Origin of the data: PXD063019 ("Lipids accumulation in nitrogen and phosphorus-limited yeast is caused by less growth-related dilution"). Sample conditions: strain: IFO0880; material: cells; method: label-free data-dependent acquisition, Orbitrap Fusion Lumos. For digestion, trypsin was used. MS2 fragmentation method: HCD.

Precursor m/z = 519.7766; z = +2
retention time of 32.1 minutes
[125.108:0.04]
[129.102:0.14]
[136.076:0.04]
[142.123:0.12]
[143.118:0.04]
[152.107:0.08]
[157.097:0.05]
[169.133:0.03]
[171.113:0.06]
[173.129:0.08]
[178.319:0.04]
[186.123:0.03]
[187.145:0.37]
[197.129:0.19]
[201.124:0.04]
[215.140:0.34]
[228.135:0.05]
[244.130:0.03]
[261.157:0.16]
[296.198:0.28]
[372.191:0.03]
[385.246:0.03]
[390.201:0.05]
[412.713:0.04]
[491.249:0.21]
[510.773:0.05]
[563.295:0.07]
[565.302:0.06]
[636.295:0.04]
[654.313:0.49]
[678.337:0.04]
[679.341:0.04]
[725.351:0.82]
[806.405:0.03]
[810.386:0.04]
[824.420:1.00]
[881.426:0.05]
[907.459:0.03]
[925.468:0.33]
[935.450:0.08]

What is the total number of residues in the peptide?
9 amino acid residues.

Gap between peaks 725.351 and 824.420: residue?
The gap is 99.069, which matches valine (V), residue mass 99.068.

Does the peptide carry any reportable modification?
Negative.

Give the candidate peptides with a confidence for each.
LTVAYTENK (confidence 0.99)

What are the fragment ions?
129.102 y1-H2O, 136.076 imm. Y, 143.118 internal VA-CO, 171.113 internal VA, 173.129 internal TV-CO, 187.145 a2, 197.129 b2-H2O, 201.124 internal TV, 215.140 b2, 244.130 y2-NH3, 261.157 y2, 296.198 b3-H2O, 372.191 y3-H2O, 385.246 b4, 390.201 y3, 412.713 y7²⁺, 491.249 y4, 510.773 prec-H2O²⁺, 654.313 y5, 725.351 y6, 806.405 y7-H2O, 824.420 y7, 907.459 y8-H2O, 925.468 y8

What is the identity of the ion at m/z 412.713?
The annotation at m/z 412.713 is y7²⁺, which stands for the last 7 residues (VAYTENK), charge 2+.

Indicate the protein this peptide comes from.
Uncharacterized protein (FGENESH: predicted gene_10.91, A0A0K3CKD2, Rhodotorula toruloides), residues 280 to 288.

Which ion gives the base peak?
Identity of m/z 824.420: y7 - the last 7 residues (VAYTENK), charge 1+.